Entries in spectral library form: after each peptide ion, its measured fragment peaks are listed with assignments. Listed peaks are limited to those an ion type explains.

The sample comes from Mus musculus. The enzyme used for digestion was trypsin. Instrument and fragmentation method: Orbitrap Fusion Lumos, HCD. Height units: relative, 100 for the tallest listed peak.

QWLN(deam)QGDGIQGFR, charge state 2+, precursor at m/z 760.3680
159.091[17] <immonium W> / 175.119[23] <y1> / 229.117[9] <int. LN(deam)> / 287.150[60] <a2> / 297.134[47] <b2-H2O> / 299.171[6] <int. GIQ> / 315.144[23] <b2> / 322.187[6] <y2> / 379.208[33] <y3> / 410.217[17] <b3-H2O> /
411.202[14] <b3-NH3> / 428.227[10] <b3> / 490.240[14] <y4-NH3> / 507.268[29] <y4> / 525.243[22] <b4-H2O> / 620.351[6] <y5> / 677.373[100] <y6> / 751.364[54] <precursor-H2O²⁺> / 792.399[25] <y7> / 825.350[8] <b7-H2O> /
849.422[90] <y8> / 960.451[39] <y9-NH3> / 977.479[74] <y9> / 1075.485[11] <y10-NH3> / 1092.508[99] <y10> / 1205.594[92] <y11>
Probability: 99%

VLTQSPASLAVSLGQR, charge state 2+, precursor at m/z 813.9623
175.119[4] <y1> / 185.165[15] <a2> / 198.087[2] <int. QS-H2O> / 213.159[14] <b2> / 215.138[2] <int. LT> / 216.098[3] <int. QS> / 230.113[13] <int. TQ> / 238.118[3] <int. SPA-H2O> / 256.129[3] <int. SPA> / 296.197[3] <b3-H2O> /
299.135[4] <int. TQS-H2O> / 314.206[4] <b3> / 317.145[9] <int. TQS> / 360.199[5] <y3> / 424.255[2] <b4-H2O> / 440.251[3] <int. PASLA> / 473.281[3] <y4> / 511.283[2] <b5-H2O> / 549.816[3] <y11²⁺> / 560.315[15] <y5> /
659.383[11] <y6> / 730.420[19] <y7> / 843.504[10] <y8> / 930.536[16] <y9> / 1001.573[10] <y10> / 1080.615[3] <y11-H2O> / 1081.606[3] <y11-NH3> / 1098.625[100] <y11> / 1167.639[3] <y12-H2O> / 1185.657[43] <y12> /
1296.691[5] <y13-NH3> / 1313.717[9] <y13> / 1414.762[9] <y14>
Probability: 99%